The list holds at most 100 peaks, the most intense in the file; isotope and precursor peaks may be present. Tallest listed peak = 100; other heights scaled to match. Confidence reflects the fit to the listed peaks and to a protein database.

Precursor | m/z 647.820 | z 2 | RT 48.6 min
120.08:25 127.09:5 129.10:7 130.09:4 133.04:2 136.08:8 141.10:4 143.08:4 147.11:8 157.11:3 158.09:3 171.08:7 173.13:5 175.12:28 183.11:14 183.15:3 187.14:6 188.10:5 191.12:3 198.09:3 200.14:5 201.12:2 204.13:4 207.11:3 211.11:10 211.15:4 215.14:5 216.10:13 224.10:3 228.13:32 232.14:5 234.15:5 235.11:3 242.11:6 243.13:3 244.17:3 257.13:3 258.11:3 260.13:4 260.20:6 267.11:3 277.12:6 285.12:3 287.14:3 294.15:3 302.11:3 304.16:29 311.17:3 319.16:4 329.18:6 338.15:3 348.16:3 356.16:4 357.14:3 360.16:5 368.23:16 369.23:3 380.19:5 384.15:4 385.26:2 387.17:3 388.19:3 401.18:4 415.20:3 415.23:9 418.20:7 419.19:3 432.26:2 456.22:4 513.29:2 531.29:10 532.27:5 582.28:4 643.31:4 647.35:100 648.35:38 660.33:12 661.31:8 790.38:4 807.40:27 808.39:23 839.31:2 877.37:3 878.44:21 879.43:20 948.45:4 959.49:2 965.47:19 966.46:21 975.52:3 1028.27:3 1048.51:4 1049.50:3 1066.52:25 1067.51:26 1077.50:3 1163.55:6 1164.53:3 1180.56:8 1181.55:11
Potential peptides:
  INTSAFELN[Deamidated]ER - 90%
  INTSAFELNER as its M+1 isotope - 10%
Modified residues: deamidation on N9; Molecular formula: C55H87N15O21; Calculated monoisotopic mass: 1293.6201 Da; Explained intensity: 41%; Protein's organism: Homo sapiens; Order not shown by the fragments: none
Identified fragments under the best match: [(120.08, "Imm-F"), (157.11, "y1-18"), (158.09, "y1-17"), (175.12, "y1"), (188.10, "NT-28 internal"), (198.09, "NT-18 internal"), (200.14, "a2"), (211.11, "b2-17"), (215.14, "EL-28 internal"), (216.10, "NT internal"), (228.13, "b2"), (242.11, "TSA-18 internal"), (243.13, "EL internal"), (260.13, "TSA internal"), (277.12, "FE internal"), (287.14, "y2-17"), (304.16, "y2"), (311.17, "b3-18"), (329.18, "b3"), (348.16, "AFE internal"), (401.18, "y3-18"), (419.19, "y3"), (532.27, "y4"), (582.28, "y10-18(2+)"), (643.31, "y5-18"), (661.31, "y5"), (790.38, "y6-18"), (808.39, "y6"), (879.43, "y7"), (948.45, "y8-18"), (966.46, "y8"), (1049.50, "y9-18"), (1067.51, "y9"), (1163.55, "y10-18"), (1164.53, "y10-17"), (1181.55, "y10")]

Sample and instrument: The sample was sourced from Homo sapiens. Digest: trypsin. Fragmentation was carried out by HCD.